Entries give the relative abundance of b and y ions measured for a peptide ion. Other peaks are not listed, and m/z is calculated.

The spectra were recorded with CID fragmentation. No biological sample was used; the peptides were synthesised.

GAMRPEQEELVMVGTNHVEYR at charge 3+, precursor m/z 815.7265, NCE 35
[321.655 0.02](b6++)  [338.182 0.28](y2)  [352.180 0.02](y5++)  [385.684 0.01](b7++)
[409.201 0.03](y6++)  [416.207 0.06](b4)  [450.206 0.02](b8++)  [459.725 0.05](y7++)
[467.225 0.13](y3)  [488.236 0.14](y8++)  [514.727 0.15](b9++)  [537.770 0.13](y9++)
[566.293 0.16](y4)  [571.269 0.65](b10++)  [603.290 0.20](y10++)  [620.803 0.67](b11++)
[642.303 0.07](b6)  [652.824 0.09](y11++)  [686.323 0.31](b12++)  [703.352 0.18](y5)
[709.366 0.07](y12++)  [735.858 0.08](b13++)  [764.368 0.06](b14++)  [770.361 0.07](b7)
[773.888 0.05](y13++)  [838.409 0.02](y14++)  [871.914 0.02](b16++)  [899.404 0.05](b8)
[902.438 0.05](y15++)  [918.443 0.25](y7)  [940.443 0.21](b17++)  [975.464 1.00](y8)
[989.977 0.22](b18++)  [1015.486 0.08](y17++)  [1028.447 0.25](b9)  [1054.499 0.82](b19++)
[1074.533 0.42](y9)  [1136.030 0.15](b20++)  [1141.531 0.29](b10)  [1159.057 0.01](y19++)
[1205.573 0.36](y10)  [1240.599 0.25](b11)  [1304.642 0.07](y11)  [1371.640 0.15](b12)
[1470.708 0.10](b13)  [1527.729 0.03](b14)  [1628.777 0.01](b15)

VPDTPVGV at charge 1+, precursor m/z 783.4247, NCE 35
[274.176 0.02](y3)  [312.155 0.06](b3)  [371.229 1.00](y4)  [413.203 0.53](b4)
[472.277 0.29](y5)  [510.256 0.20](b5)  [587.304 0.01](y6)  [609.324 0.68](b6)
[666.346 0.56](b7)  [684.356 0.89](y7)

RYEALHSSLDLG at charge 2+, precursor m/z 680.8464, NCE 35
[385.701 0.03](b6++)  [429.217 0.06](b7++)  [449.214 0.02](b3)  [472.733 0.06](b8++)
[520.251 0.10](b4)  [521.264 0.05](y10++)  [529.275 0.05](b9++)  [586.788 1.00](b10++)
[591.298 0.02](y6)  [633.336 0.12](b5)  [643.330 0.52](b11++)  [728.357 0.06](y7)
[770.394 0.16](b6)  [857.426 0.05](b7)  [912.479 0.01](y9)  [944.458 0.02](b8)
[1057.542 0.02](b9)  [1172.569 0.01](b10)

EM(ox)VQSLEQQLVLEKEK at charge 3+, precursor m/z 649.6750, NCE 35
[493.798 0.01](y8++)  [557.827 0.18](y9++)  [622.348 0.27](y10++)  [678.890 0.18](y11++)
[722.406 1.00](y12++)  [745.445 0.01](y6)  [786.436 0.61](y13++)  [835.970 0.48](y14++)

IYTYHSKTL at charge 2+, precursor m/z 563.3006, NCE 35
[224.642 0.01](y4++)  [233.150 0.19](y2)  [277.155 0.15](b2)  [293.171 0.05](y5++)
[339.666 0.01](b5++)  [361.245 0.03](y3)  [374.703 0.01](y6++)  [378.202 0.13](b3)
[425.227 0.19](y7++)  [448.277 0.25](y4)  [497.753 1.00](b8++)  [506.759 0.45](y8++)
[541.266 0.31](b4)  [585.336 0.22](y5)  [678.325 0.18](b5)  [748.399 0.09](y6)
[765.357 0.06](b6)  [849.446 0.81](y7)  [893.452 0.50](b7)  [994.499 0.07](b8)
[1012.510 0.07](y8)

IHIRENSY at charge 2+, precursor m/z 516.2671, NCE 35
[182.081 0.03](y1)  [251.150 0.48](b2)  [269.113 0.05](y2)  [364.234 0.14](b3)
[382.214 0.11](b6++)  [425.730 0.46](b7++)  [459.725 1.00](y7++)  [520.335 0.02](b4)
[649.378 0.04](b5)  [668.300 0.23](y5)  [763.421 0.10](b6)  [781.384 0.85](y6)
[850.453 0.05](b7)  [918.443 0.03](y7)

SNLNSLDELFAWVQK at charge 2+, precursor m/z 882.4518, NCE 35
[275.171 0.07](y2)  [315.166 0.04](b3)  [374.240 0.43](y3)  [429.209 0.05](b4)
[516.241 0.06](b5)  [560.319 1.00](y4)  [629.325 0.12](b6)  [631.356 0.77](y5)
[725.372 0.02](y12++)  [744.352 0.07](b7)  [778.425 0.77](y6)  [781.914 0.22](y13++)
[838.936 0.04](y14++)  [873.395 0.37](b8)  [891.509 0.26](y7)  [986.479 0.22](b9)
[1020.551 0.26](y8)  [1133.547 0.23](b10)  [1135.578 0.60](y9)  [1204.584 0.42](b11)
[1248.662 0.21](y10)  [1335.694 0.25](y11)  [1390.664 0.39](b12)  [1449.737 0.22](y12)
[1489.732 0.19](b13)  [1562.821 0.02](y13)  [1617.791 0.11](b14)

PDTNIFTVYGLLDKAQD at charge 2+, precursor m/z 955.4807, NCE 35
[314.135 0.07](b3)  [333.140 0.04](y3)  [428.178 0.18](b4)  [461.235 0.25](y4)
[511.761 0.03](y9++)  [541.262 0.37](b5)  [576.262 0.28](y5)  [611.819 0.03](y11++)
[685.354 0.07](y12++)  [688.330 0.21](b6)  [689.346 0.45](y6)  [741.896 0.03](y13++)
[789.378 0.22](b7)  [798.917 0.05](y14++)  [802.430 0.10](y7)  [824.933 0.30](b15++)
[859.452 0.67](y8)  [888.446 0.79](b8)  [906.954 0.04](y16++)  [1022.515 1.00](y9)
[1051.510 0.27](b9)  [1108.531 0.09](b10)  [1121.584 0.29](y10)  [1221.615 0.17](b11)
[1222.631 0.62](y11)  [1334.699 0.10](b12)  [1369.700 0.77](y12)  [1449.726 0.21](b13)
[1482.784 0.05](y13)  [1577.821 0.07](b14)  [1596.827 0.03](y14)  [1648.858 0.24](b15)
[1697.875 0.02](y15)

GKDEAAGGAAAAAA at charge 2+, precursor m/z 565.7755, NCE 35
[161.092 0.02](y2)  [186.124 0.04](b2)  [232.129 0.05](y3)  [301.151 0.03](b3)
[303.166 0.04](y4)  [374.203 0.06](y5)  [430.193 0.08](b4)  [445.241 0.05](y6)
[450.215 0.25](b11++)  [485.733 0.87](b12++)  [501.230 0.26](b5)  [502.262 0.13](y7)
[521.252 1.00](b13++)  [537.265 0.03](y13++)  [559.283 0.02](y8)  [572.267 0.18](b6)
[629.289 0.09](b7)  [630.321 0.15](y9)  [686.310 0.12](b8)  [701.358 0.07](y10)
[757.348 0.20](b9)  [828.385 0.20](b10)  [830.400 0.02](y11)  [899.422 0.33](b11)
[945.427 0.03](y12)  [970.459 0.62](b12)  [1041.496 0.02](b13)

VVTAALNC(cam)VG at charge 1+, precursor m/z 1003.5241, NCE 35
[335.138 0.01](y3)  [371.229 0.01](b4)  [442.266 0.07](b5)  [449.181 0.04](y4)
[555.350 0.18](b6)  [562.265 0.10](y5)  [633.302 0.13](y6)  [669.393 0.18](b7)
[704.340 0.18](y7)  [829.424 0.63](b8)  [928.492 1.00](b9)

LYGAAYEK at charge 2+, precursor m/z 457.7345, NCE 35
[277.155 0.28](b2)  [334.176 0.02](b3)  [401.193 0.02](y7++)  [405.213 0.02](b4)
[439.219 0.02](y3)  [510.256 0.04](y4)  [581.293 0.02](y5)  [638.314 1.00](y6)
[639.314 0.32](b6)  [801.378 0.08](y7)

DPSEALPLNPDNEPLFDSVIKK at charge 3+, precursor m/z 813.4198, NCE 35
[429.162 0.02](b4)  [500.199 0.07](b5)  [523.816 0.02](y9++)  [574.392 0.02](y5)
[613.283 0.20](b6)  [645.359 0.01](y11++)  [751.398 0.04](y13++)  [864.962 0.01](y15++)
[913.488 1.00](y16++)  [937.463 0.02](b9)  [970.030 0.26](y17++)  [1005.549 0.30](y18++)
[1046.625 0.03](y9)  [1070.070 0.07](y19++)  [1113.586 0.07](y20++)

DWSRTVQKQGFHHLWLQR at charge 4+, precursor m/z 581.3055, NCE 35
[175.119 0.03](y1)  [273.127 0.01](b4++)  [284.833 0.02](y6+++)  [302.114 0.04](b2)
[303.178 0.03](y2)  [358.216 0.03](y5++)  [373.185 0.02](b6++)  [398.549 0.02](y9+++)
[416.262 0.15](y3)  [426.746 0.20](y6++)  [437.214 0.03](b7++)  [441.235 0.03](y10+++)
[445.226 0.02](b11+++)  [483.934 0.08](y11+++)  [495.275 0.07](y7++)  [501.262 0.01](b8++)
[526.620 0.11](y12+++)  [536.599 0.26](b13+++)  [545.247 0.04](b4)  [559.643 0.06](y13+++)
[565.291 0.37](b9++)  [568.809 0.12](y8++)  [574.294 0.01](b14+++)  [593.325 0.02](y14+++)
[593.802 0.02](b10++)  [597.320 0.20](y9++)  [602.341 0.55](y4)  [636.320 0.03](b15+++)
[645.359 0.06](y15+++)  [646.294 0.06](b5)  [661.349 0.16](y10++)  [667.336 0.02](b11++)
[674.370 1.00](y16+++)  [715.425 0.30](y5)  [716.701 0.16](b17+++)  [725.397 0.27](y11++)
[735.865 0.70](b12++)  [745.363 0.11](b6)  [789.426 0.06](y12++)  [804.395 0.20](b13++)
[852.484 0.08](y6)  [860.937 0.02](b14++)  [873.421 0.14](b7)  [889.484 0.02](y14++)
[1001.516 0.07](b8)